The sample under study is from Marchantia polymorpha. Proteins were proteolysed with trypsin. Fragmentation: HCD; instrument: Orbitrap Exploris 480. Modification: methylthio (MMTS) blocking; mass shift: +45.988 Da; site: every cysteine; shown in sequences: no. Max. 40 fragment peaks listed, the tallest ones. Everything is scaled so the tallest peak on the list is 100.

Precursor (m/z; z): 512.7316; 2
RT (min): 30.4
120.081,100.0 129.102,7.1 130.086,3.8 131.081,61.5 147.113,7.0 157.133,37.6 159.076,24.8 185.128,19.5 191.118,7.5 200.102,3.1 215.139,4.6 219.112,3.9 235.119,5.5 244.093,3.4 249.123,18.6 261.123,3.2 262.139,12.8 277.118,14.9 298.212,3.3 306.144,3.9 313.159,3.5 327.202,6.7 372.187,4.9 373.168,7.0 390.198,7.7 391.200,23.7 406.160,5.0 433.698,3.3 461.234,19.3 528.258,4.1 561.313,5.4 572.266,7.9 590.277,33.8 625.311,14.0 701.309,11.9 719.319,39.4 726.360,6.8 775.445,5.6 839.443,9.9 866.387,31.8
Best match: SAFEEAQDK, probability 0.99
PTMs: none
Chemical formula: C43H65N11O18
Bond coverage: 7 of 8
Taxon: Marchantia polymorpha
Residues whose order the peaks leave open: S1-A2
Peak labels:
  120.081 immonium F
  131.081 a2
  719.319 y6
  590.277 y5
  866.387 y7
  159.076 b2
  461.234 y4
  249.123 internal FE-CO
  277.118 internal FE
  262.139 y2
  701.309 y6-H2O
  572.266 y5-H2O
  390.198 y3
  191.118 internal AF-CO
  129.102 y1-H2O
  147.113 y1
  373.168 y3-NH3
  406.160 internal FEE
  372.187 y3-H2O
  219.112 internal AF
  306.144 b3
  130.086 y1-NH3
  244.093 internal QD
  433.698 y7^2+
  200.102 internal AQ
Looks chimeric with: ALLTPHPM[Oxidation]K [z=2] - b2 185.128, b3 298.212, y3 391.200, y4 528.258, y5 625.311, y6 726.360, y7 839.443